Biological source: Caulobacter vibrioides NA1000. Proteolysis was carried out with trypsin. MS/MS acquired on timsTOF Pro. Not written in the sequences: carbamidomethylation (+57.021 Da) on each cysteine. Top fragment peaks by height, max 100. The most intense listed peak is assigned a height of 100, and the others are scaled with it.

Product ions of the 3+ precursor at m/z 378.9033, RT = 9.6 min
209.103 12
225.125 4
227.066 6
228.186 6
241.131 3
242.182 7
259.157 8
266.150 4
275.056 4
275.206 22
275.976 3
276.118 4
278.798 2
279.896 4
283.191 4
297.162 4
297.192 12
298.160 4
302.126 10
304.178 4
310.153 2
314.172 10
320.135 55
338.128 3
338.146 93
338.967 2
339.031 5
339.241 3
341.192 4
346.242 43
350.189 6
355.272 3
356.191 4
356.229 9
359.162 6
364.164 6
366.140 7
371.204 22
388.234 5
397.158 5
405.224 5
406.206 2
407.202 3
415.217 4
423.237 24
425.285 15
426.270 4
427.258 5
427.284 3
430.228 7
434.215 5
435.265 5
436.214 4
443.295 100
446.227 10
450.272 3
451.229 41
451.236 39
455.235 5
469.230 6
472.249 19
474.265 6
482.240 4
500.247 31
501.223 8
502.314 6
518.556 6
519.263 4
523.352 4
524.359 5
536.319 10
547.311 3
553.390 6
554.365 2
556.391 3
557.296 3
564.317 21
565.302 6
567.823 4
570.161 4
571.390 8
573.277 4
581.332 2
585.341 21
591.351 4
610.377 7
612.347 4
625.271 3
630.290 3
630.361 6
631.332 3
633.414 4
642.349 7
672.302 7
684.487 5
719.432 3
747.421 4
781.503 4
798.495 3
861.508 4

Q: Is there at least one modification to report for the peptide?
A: Modifications to report: none.

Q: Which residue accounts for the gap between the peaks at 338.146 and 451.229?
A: The gap amounts to 113.083; the matching residue is leucine or isoleucine (L/I) at residue mass 113.084.

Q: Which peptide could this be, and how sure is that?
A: HAELLKPAKK
Confidence in the match: 99%

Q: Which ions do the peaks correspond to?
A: b2 209.103 | y2 275.206 | internal KPA 297.192 | a3 310.153 | internal AEL 314.172 | b3-18 320.135 | b3 338.146 | y3 346.242 | internal LLK 355.272 | a4 423.237 | y4-18 425.285 | y4-17 426.270 | y4 443.295 | b4 451.229 | a5 536.319 | y5-17 554.365 | b5 564.317 | y5 571.390